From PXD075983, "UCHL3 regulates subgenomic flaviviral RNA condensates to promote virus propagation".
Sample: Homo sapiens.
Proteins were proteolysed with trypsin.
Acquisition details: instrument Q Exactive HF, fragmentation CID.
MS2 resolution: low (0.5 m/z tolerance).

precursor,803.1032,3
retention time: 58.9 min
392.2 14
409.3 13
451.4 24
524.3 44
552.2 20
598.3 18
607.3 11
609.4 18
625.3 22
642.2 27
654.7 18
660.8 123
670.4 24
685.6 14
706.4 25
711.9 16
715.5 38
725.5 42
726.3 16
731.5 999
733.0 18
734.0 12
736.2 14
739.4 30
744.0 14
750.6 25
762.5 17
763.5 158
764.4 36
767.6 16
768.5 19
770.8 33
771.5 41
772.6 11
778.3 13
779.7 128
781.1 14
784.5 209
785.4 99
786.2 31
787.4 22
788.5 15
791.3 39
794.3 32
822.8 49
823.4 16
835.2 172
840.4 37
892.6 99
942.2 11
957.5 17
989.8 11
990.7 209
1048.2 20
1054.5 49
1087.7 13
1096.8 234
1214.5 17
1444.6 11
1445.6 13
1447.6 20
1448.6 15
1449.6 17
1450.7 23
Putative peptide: SQPDPVDTPTSSK(tmtpro)PQSK(tmtpro)
Posterior probability: 99%
Molecular formula: C91[13C]14H173N23[15N]4O36; Calculated mass: 2406.2888 Da; Precursor mass error: -0.4 ppm; Matched intensity: 65%; Bonds covered: 8 of 16; Measured neutral mass: 2406.288 Da; Order not shown by the fragments: S1-Q2, P3-D4, P5-V6, P9-S11, S12-K13, P14-S16
Peaks accounted for: y1 +K(tmtpro) at 451.4 | y4 +PQS at 763.5 | y6²⁺ +SK(tmtpro) at 642.2 | y9²⁺ +PTS at 784.5 | y10²⁺ +T at 835.2 | y11²⁺ +D at 892.6 | y13²⁺ +PV at 990.7 | y13³⁺ at 660.8 | y15²⁺ +PD at 1096.8 | y15³⁺ at 731.5 | b7 at 739.4 | b8 +T at 840.4 | y4 isotope at 764.4